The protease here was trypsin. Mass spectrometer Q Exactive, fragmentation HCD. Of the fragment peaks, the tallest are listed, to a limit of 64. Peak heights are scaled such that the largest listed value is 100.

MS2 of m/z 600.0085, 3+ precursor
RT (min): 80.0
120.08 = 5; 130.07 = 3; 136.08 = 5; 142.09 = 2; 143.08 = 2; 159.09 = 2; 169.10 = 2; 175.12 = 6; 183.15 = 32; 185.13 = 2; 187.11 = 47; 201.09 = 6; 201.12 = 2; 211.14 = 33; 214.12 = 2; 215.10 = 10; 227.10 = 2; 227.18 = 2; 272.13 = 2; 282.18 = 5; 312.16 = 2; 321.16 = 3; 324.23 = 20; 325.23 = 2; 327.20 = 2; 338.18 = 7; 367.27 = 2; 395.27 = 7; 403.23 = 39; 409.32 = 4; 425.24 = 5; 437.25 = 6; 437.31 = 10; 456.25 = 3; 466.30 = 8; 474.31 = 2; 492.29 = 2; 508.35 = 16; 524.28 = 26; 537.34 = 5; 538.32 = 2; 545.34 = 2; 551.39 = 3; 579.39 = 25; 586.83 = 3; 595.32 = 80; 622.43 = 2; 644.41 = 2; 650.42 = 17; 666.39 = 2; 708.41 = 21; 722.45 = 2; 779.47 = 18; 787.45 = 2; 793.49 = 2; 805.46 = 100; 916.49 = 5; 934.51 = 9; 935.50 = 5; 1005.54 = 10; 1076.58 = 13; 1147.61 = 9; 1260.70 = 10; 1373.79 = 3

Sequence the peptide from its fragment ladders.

The precursor m/z of 600.0085 at charge 3+ translates to a neutral mass of 1797.004 Da.

The y ions, taken from the C-terminus, build up from water plus a proton (19.018):
y1 175.12: +156.10 = R
y2 338.18: +163.06 = Y
y3 437.25: +99.07 = V
y4 524.28: +87.03 = S
y5 595.32: +71.04 = A
y6 708.41: +113.09 = L/I
y7 805.46: +97.05 = P
y8 934.51: +129.05 = E
y9 1005.54: +71.03 = A
y10 1076.58: +71.04 = A
y11 1147.61: +71.03 = A
y12 1260.70: +113.09 = L/I
y13 1373.79: +113.09 = L/I
Taking the last y ion from MH+ leaves 424.22 = a stretch of undetermined residues

b series | from N-terminus | start H+ (1.007):
b2 215.10: +214.09 = a mass that would fit D + V
b3 312.16: +97.06 = P
b4 425.24: +113.08 = L/I
b5 538.32: +113.08 = L/I
b7 722.45: +184.13 = a mass that would fit A + L/I
b8 793.49: +71.04 = A

Reading, N- to C-terminus: {214.09}PLLLAAAEPLASVYR (unresolved stretches are given as masses). L stands for leucine or isoleucine, which have the same mass.

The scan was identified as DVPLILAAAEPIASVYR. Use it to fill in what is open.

- DV: calculated 214.095, observed 214.09
Its calculated mass is 1797.004 Da, and the precursor gives 1797.004.

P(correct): 0.99
Explained peaks:
ion	m/z
Y immonium	136.08
internal-AA	143.08
y1	175.12
internal-PL-28	183.15
internal-LA	185.13
a2	187.11
internal-AE	201.09
internal-PL	211.14
internal-AAA	214.12
b2	215.10
internal-EP	227.10
internal-LI	227.18
internal-AAE	272.13
internal-PIA	282.18
b3	312.16
y2-17	321.16
internal-PLI	324.23
internal-LAAA	327.20
y2	338.18
y7^2	403.23
b4	425.24
y3	437.25
internal-PLIL	437.31
internal-PLILA	508.35
y4	524.28
b5	538.32
internal-PLILAA	579.39
y5	595.32
y6	708.41
b7	722.45
y7-18	787.45
b8	793.49
y7	805.46
y8-18	916.49
y8	934.51
y9	1005.54
y10	1076.58
y11	1147.61
y12	1260.70
y13	1373.79